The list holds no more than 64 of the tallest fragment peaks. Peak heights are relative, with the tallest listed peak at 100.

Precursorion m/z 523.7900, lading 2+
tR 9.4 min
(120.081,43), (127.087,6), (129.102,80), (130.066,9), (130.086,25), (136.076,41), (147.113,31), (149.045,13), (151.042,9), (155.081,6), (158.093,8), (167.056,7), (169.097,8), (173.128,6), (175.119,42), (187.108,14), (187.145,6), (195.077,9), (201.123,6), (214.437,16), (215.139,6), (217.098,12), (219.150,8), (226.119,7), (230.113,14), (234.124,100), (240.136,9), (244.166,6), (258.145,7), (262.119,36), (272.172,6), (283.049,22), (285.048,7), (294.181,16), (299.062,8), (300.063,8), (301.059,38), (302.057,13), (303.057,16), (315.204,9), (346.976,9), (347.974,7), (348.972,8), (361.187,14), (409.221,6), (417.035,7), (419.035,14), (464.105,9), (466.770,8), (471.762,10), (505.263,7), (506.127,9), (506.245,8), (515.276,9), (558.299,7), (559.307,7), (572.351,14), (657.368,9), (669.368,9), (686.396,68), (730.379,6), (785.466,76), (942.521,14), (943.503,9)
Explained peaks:
  147.113 y1+
  315.204 y3+
  572.351 y5+
  686.396 y6+
  785.466 y7+
  466.770 y8++
  262.119 b2+
  361.187 b3+
  129.102 y1-H2O+
  130.086 y1-NH3+
  201.123 y2-NH3+
  669.368 y6-NH3+
  234.124 a2+
  515.276 p-NH3++
  169.097 internal-PA
  120.081 imm(F)
Top hit: NFVNTRPAK
Chance of being right: 99%
Modifications: none
Molecular formula: C46H75N15O13
Precursor error: -1.4 ppm
Explained intensity: 50%
Bonds covered: 6 of 8
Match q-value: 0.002
Protein's organism: Mus musculus
Measured neutral mass: 1045.565 Da

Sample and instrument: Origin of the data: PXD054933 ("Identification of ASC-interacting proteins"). The specimen is from Mus musculus. Sample conditions: material: bone marrow-derived macrophages; genotype: wild type; treatment: LPS plus ATP; dose: LPS 500 ng/mL, ATP 5 mM; extract: anti-ASC immunoprecipitation. The protease used was trypsin. Instrument and fragmentation method: Q Exactive HF, HCD.